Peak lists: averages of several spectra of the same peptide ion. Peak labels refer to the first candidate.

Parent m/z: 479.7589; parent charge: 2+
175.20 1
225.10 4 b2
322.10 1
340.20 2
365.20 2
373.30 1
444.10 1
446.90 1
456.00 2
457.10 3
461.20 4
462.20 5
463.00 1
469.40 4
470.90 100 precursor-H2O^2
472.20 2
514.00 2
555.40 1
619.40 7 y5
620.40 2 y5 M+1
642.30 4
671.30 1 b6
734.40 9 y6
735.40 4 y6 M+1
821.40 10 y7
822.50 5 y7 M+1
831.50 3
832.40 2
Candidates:
1) HSDFLALR (almost certain)
Monoisotopic mass: 957.5032 Da
Source protein: Septin homolog spn3 (spn3, P48008)
Protein positions: 249-256
Species: Schizosaccharomyces pombe
Stretches of unproven order: F4-A6, L7-R8

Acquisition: The analysed material came from Schizosaccharomyces pombe. Peptides were fragmented with CID. Expect fragment mass errors of up to 0.5 m/z.